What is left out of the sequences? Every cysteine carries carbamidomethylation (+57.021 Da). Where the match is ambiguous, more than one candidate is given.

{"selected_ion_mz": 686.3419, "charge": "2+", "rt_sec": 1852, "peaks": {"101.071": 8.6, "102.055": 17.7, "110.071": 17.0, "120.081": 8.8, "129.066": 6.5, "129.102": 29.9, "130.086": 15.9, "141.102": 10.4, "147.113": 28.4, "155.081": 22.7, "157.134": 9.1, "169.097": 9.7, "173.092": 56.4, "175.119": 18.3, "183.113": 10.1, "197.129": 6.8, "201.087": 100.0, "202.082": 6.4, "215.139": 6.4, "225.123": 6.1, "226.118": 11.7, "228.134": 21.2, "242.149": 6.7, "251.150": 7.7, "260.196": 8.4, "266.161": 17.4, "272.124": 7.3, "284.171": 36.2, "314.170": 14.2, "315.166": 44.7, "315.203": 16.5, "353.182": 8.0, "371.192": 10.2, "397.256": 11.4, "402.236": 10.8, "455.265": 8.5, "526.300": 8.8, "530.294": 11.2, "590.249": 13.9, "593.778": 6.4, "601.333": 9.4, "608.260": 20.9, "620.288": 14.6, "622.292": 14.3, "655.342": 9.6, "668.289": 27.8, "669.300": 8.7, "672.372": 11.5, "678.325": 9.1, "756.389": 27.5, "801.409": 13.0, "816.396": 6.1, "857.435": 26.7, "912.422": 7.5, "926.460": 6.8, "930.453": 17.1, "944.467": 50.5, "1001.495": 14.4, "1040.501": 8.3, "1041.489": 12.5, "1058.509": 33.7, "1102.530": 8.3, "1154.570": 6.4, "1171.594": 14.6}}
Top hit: AELNSTTEELHK, probability 99%
Modified residues: none
Elemental formula: C57H94N16O23
Calculated monoisotopic mass: 1370.6678 Da
Error: +1.1 ppm
Cleavages seen: 10 of 11
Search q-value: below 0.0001
Precursor neutral mass: 1370.669 Da
Assignments: [(102.06, "imm E"), (110.07, "imm H"), (129.10, "y1-H2O"), (130.09, "y1-NH3"), (147.11, "y1"), (173.09, "a2"), (201.09, "b2"), (202.08, "int. NS"), (228.13, "int. LN"), (251.15, "int. LH"), (266.16, "y2-H2O"), (284.17, "y2"), (314.17, "b3"), (315.17, "int. LNS"), (397.26, "y3"), (526.30, "y4"), (655.34, "y5"), (756.39, "y6"), (857.44, "y7"), (926.46, "y8-H2O"), (944.47, "y8"), (1040.50, "y9-H2O"), (1041.49, "y9-NH3"), (1058.51, "y9"), (1154.57, "y10-NH3"), (1171.59, "y10")]
Likely also present: GDVTAEEAAGASPAK/2 at m/z 687.33, with b3 272.12, y3 315.20, y4 402.24, y6 530.29, y7 601.33, y9 801.41, y10 930.45, y11 1001.50, y12 1102.53

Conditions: The sample was obtained from Homo sapiens. Proteins were cut into peptides with trypsin. For these measurements the instrument was Q Exactive Plus and fragmentation was done by HCD.